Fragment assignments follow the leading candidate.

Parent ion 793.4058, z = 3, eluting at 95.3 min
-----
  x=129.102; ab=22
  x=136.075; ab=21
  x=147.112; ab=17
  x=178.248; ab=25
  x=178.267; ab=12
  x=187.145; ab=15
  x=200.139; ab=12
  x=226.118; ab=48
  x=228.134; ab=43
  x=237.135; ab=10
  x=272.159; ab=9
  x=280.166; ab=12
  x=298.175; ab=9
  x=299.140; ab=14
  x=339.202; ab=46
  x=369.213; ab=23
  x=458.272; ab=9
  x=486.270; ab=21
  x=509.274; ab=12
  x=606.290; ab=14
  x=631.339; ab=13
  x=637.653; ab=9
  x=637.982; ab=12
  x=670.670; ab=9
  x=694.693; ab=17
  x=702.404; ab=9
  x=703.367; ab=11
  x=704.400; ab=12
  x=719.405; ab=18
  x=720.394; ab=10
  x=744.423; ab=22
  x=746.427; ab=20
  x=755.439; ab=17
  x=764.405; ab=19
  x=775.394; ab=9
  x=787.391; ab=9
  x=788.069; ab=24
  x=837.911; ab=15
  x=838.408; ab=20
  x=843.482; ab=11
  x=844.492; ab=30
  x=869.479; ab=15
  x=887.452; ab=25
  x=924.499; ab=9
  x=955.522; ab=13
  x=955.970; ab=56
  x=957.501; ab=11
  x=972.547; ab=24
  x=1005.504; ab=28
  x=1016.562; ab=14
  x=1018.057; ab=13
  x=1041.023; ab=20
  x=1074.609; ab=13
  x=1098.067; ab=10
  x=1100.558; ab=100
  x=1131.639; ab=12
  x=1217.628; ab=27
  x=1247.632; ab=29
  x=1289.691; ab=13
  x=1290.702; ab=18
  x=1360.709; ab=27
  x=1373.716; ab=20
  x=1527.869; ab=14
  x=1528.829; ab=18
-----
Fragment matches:
955.970 → y17++
228.134 → internal LGG
1005.504 → y18++
887.452 → y16++
369.213 → b4
129.102 → y1-H2O
1041.023 → y19++
838.408 → y15++ iso1
1528.829 → b15
147.112 → y1
837.911 → y15++
606.290 → y5
280.166 → b3-H2O
704.400 → b7
787.391 → parent-H2O+++
298.175 → b3
Suggested sequence: SPLAVHVVNVLGGREEDGWSEK
Est. probability: 90%
Lower-ranked matches: none close
Calculated mass: 2377.2026 Da
Error: -3.0 ppm
Intensity explained: 28%
Neutral mass: 2377.196 Da
Residues the ladder does not order: S1-L3, V8-E15, E16-D17, G18-E21

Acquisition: Sample conditions: organism: Saccharomyces cerevisiae. Protein digestion was performed with trypsin. Fragmentation mode: HCD.